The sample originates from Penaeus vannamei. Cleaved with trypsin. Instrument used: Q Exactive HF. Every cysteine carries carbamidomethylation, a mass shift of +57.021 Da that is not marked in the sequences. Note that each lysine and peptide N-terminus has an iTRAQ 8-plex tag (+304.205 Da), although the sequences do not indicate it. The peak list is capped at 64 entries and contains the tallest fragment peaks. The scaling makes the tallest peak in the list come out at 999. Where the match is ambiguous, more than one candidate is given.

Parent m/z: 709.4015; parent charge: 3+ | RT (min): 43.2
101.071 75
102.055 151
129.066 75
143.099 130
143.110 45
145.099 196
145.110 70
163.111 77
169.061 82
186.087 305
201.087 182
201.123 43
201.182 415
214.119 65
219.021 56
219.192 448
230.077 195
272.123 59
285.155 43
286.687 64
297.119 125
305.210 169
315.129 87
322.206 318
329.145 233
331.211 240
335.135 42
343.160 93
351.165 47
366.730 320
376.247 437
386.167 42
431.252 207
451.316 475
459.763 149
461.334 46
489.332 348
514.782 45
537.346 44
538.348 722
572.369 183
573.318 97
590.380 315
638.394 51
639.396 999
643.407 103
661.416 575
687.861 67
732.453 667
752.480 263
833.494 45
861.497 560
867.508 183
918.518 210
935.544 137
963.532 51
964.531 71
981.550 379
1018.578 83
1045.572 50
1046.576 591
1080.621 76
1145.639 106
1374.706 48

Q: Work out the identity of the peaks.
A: 451.316 -> y1 +K | 538.348 -> y2 +S | 639.396 -> y3 +T | 752.480 -> y4 +L | 867.508 -> y5 +D | 981.550 -> y6 +N | 1080.621 -> y7 +V | 376.247 -> b1 +A | 489.332 -> b2 +L | 590.380 -> b3 +T | 661.416 -> b4 +A | 732.453 -> b5 +A | 861.497 -> b6 +E | 918.518 -> b7 +G | 1046.576 -> b8 +Q | 1145.639 -> b9 +V | 1374.706 -> b11 +ND | 963.532 -> y6-H2O | 964.531 -> y6-NH3 | 572.369 -> b3-H2O | 643.407 -> b4-H2O | 461.334 -> a2 | 1018.578 -> a8 | 186.087 -> internal GQ | 201.087 -> internal AE | 214.119 -> internal VN | 230.077 -> internal ND | 272.123 -> internal AAE | 285.155 -> internal GQV | 297.119 -> internal EGQ-H2O | 315.129 -> internal EGQ | 329.145 -> internal VND | 343.160 -> internal NDL | 386.167 -> internal AEGQ | 101.071 -> immonium Q | 102.055 -> immonium E | 305.210 -> tag ion

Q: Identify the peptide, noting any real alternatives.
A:
- ALTAAEGQVNDLTSK	confident, 99%

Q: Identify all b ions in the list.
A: b1, b2, b3, b4, b5, b6, b7, b8, b9 and b11.

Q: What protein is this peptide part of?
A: Lamin Dm0 (C7M84_010973, A0A3R7Q7T6), residues 18 to 32.

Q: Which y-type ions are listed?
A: y1, y2, y3, y4, y5, y6 and y7.